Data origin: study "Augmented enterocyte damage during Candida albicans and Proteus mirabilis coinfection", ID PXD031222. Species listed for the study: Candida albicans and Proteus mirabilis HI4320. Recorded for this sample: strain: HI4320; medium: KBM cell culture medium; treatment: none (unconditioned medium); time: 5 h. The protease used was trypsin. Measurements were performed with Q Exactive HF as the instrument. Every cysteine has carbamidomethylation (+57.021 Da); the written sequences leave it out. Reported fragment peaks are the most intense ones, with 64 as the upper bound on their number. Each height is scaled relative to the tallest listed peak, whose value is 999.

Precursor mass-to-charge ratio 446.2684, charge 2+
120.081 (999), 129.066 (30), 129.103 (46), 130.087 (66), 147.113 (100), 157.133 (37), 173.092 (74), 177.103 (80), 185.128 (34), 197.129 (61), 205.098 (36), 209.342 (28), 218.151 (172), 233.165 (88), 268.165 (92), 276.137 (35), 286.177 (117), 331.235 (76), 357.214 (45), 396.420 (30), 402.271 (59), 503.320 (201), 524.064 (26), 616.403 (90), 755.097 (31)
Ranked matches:
  AGFLTALAK: 0.99
Modifications: none
Mass error: -0.3 ppm
Matched intensity: 90%
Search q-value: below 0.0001
Taxon: Proteus mirabilis
Measured neutral mass: 890.522 Da
Stretches of unproven order: A1-G2
Identified fragments: y1 147.11; y2 218.15; y3 331.24; y4 402.27; y5 503.32; y6 616.40; b2 129.07; b3 276.14; y1-H2O 129.10; y1-NH3 130.09; int. AL-CO 157.13; int. TA 173.09; int. GF-CO 177.10; int. AL 185.13; int. GF 205.10; int. LTA-H2O 268.17; int. LTA 286.18; int. TALA 357.21; immonium F 120.08